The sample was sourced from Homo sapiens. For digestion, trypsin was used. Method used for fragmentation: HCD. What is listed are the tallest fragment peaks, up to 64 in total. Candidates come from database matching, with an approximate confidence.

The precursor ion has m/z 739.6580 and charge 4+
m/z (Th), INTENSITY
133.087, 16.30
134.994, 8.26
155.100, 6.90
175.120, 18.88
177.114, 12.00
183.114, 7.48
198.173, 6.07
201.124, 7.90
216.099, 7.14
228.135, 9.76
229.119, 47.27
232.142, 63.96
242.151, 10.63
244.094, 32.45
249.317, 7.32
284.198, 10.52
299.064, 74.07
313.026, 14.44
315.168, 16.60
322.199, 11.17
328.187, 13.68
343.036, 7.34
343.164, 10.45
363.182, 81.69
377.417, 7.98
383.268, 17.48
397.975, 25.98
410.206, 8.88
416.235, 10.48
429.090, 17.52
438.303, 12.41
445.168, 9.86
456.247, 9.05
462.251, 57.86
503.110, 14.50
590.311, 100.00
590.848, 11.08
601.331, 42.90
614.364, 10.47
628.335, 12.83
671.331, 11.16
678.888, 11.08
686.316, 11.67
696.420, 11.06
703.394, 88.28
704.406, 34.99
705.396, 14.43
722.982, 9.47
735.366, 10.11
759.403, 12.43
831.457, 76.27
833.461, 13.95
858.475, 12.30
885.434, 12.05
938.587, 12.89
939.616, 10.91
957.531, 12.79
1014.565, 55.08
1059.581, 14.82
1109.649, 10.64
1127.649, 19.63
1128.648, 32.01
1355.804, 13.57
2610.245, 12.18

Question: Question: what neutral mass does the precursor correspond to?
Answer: Mass (neutral) 2954.603 Da, computed as (m/z − 1.00728) × 4.

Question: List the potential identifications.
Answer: LGLVFDNVVGIVEVINSQDIQIQVMGR (0.99)

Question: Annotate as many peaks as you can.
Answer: 590.31 is y5 | 703.39 is y6 | 363.18 is y3 | 831.46 is y7 | 232.14 is y2 | 462.25 is y4 | 1014.57 is b10 | 229.12 is int. VE | 244.09 is int. QD | 1127.65 is b11 | 175.12 is y1 | 383.27 is b4 | 315.17 is int. INS | 328.19 is int. VEV | 759.40 is b7 | 858.48 is b8 | 1109.65 is b11-H2O | 242.15 is int. IQ | 284.20 is b3 | 416.24 is y7²⁺ | 445.17 is int. NSQD | 228.14 is int. IN | 456.25 is int. EVIN | 201.12 is int. VE-CO | 216.10 is int. SQ